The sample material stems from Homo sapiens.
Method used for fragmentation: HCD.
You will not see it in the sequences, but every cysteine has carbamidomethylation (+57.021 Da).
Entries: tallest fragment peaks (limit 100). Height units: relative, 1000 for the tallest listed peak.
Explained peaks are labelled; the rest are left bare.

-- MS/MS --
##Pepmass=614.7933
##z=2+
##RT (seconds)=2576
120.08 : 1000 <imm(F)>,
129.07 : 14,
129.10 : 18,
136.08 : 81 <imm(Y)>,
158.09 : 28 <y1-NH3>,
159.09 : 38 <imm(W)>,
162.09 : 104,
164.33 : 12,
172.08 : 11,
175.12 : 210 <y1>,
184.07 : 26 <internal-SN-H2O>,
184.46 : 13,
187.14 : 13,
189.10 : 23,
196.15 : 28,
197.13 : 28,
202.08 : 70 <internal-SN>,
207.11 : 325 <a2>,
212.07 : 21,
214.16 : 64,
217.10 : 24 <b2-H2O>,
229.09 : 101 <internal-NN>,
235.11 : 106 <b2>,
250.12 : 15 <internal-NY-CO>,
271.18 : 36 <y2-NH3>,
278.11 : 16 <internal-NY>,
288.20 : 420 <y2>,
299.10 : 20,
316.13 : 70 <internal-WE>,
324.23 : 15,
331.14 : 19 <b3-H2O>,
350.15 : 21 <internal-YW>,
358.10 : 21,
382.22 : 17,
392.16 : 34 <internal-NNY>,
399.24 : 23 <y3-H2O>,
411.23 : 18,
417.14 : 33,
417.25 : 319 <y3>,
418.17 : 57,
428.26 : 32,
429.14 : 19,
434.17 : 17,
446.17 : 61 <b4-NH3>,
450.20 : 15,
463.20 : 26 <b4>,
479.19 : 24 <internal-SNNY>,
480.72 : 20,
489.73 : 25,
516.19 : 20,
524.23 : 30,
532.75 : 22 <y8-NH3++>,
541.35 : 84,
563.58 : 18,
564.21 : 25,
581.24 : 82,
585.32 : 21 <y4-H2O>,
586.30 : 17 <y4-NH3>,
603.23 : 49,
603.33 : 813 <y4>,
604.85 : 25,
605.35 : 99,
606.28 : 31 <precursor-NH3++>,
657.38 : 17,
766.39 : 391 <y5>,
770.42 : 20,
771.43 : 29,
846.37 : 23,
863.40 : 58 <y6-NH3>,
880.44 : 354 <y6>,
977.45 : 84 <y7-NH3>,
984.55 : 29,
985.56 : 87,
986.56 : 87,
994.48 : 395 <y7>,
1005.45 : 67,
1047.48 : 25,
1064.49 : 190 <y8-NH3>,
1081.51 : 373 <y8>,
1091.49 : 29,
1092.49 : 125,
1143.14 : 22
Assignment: FSNNYWELR
Posterior probability: 99%
Mods: none | Molecular formula: C57H77N15O16 | Calculated mass: 1227.5673 Da | Share of listed intensity explained: 78% | Cleavages seen: 8 of 8 | Protein match: Sister chromatid cohesion protein DCC1 (DSCC1, Q9BVC3) | Protein positions: 121-129 | Residues the ladder does not order: none